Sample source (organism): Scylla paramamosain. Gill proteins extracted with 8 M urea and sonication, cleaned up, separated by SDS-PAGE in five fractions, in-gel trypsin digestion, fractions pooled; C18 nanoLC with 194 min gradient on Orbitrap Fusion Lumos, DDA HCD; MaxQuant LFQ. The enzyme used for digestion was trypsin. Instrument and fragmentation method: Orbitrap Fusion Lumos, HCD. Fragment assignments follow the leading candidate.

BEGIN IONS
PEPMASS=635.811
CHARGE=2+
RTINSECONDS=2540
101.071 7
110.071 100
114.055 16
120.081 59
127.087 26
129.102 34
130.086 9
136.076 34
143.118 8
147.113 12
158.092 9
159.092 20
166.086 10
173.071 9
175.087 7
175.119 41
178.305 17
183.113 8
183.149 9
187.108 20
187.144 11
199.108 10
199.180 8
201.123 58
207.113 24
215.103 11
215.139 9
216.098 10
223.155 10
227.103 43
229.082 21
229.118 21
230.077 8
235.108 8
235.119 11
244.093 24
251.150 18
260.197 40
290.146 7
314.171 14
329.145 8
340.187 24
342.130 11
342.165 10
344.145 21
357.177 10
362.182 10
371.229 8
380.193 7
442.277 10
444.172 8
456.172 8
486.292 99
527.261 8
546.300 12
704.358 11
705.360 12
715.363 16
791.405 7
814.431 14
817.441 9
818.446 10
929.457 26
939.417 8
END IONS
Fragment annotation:
y1: 147.113
y2: 260.197
y4: 486.292
y6: 715.363
y7: 814.431
y8: 929.457
b1: 114.055
b2: 229.082
b3: 342.165
y1-H2O: 129.102
y1-NH3: 130.086
y3-H2O: 371.229
a3: 314.171
int(DVN): 329.145
int(PEL): 340.187
int(DPE): 342.130
int(DID): 344.145
int(DVND): 444.172
int(NDPE): 456.172
Rank 1: [Acetyl]-ADIDVNDPELK
How sure: 99%
Theoretical neutral mass: 1269.6089 Da | Share of listed intensity explained: 33% | Bonds covered: 8 of 10 | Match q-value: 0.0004 | Precursor neutral mass: 1269.607 Da